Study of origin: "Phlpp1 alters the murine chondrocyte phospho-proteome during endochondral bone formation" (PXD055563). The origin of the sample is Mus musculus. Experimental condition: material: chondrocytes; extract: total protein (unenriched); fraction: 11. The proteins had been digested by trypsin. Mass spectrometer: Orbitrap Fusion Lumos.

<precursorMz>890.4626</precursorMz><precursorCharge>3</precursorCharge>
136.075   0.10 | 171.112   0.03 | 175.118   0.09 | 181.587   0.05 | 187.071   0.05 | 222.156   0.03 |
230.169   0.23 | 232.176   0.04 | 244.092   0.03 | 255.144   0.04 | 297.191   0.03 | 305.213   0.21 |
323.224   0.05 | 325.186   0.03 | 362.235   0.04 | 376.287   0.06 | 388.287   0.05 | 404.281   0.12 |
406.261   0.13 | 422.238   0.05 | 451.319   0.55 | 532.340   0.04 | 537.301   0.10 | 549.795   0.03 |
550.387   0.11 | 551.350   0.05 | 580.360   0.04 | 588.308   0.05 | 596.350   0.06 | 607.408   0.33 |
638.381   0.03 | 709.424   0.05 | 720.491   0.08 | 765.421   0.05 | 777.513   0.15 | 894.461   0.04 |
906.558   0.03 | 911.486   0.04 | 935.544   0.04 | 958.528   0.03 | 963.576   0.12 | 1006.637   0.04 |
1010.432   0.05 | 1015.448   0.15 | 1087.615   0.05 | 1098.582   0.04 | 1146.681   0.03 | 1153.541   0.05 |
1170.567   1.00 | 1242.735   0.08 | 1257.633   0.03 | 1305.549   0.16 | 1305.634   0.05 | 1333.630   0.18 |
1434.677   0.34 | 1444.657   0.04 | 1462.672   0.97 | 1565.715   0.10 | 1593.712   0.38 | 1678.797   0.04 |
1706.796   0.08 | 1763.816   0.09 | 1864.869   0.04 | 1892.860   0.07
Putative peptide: (tmtpro)-RTGYESGDYEMLGEGLGVK(tmtpro) (confidence 0.99)
Modified residues: a TMTpro tag on the N-terminus and a TMTpro tag on K19
Precursor mass error: -0.1 ppm
Intensity explained: 71%
Observed mass: 2668.366 Da
Fragment assignments:
136.075   0.10 immonium Y | 171.112   0.03 internal-LG | 175.118   0.09 ? | 181.587   0.05 ? | 187.071   0.05 internal-GE | 222.156   0.03 ? |
230.169   0.23 ? | 232.176   0.04 ? | 244.092   0.03 internal-GEG | 255.144   0.04 ? | 297.191   0.03 ? | 305.213   0.21 tag ion |
323.224   0.05 ? | 325.186   0.03 ? | 362.235   0.04 ? | 376.287   0.06 ? | 388.287   0.05 ? | 404.281   0.12 ? |
406.261   0.13 ? | 422.238   0.05 ? | 451.319   0.55 y1 | 532.340   0.04 ? | 537.301   0.10 ? | 549.795   0.03 ? |
550.387   0.11 y2 | 551.350   0.05 ? | 580.360   0.04 ? | 588.308   0.05 ? | 596.350   0.06 ? | 607.408   0.33 y3 |
638.381   0.03 ? | 709.424   0.05 ? | 720.491   0.08 y4 | 765.421   0.05 b4-NH3 | 777.513   0.15 y5 | 894.461   0.04 b5-NH3 |
906.558   0.03 y6 | 911.486   0.04 b5 | 935.544   0.04 ? | 958.528   0.03 ? | 963.576   0.12 y7 | 1006.637   0.04 ? |
1010.432   0.05 ? | 1015.448   0.15 ? | 1087.615   0.05 ? | 1098.582   0.04 ? | 1146.681   0.03 ? | 1153.541   0.05 b8-NH3 |
1170.567   1.00 b8 | 1242.735   0.08 ? | 1257.633   0.03 ? | 1305.549   0.16 ? | 1305.634   0.05 a9 | 1333.630   0.18 b9 |
1434.677   0.34 a10 | 1444.657   0.04 b10-H2O | 1462.672   0.97 b10 | 1565.715   0.10 a11 | 1593.712   0.38 b11 | 1678.797   0.04 a12 |
1706.796   0.08 b12 | 1763.816   0.09 b13 | 1864.869   0.04 a14 | 1892.860   0.07 b14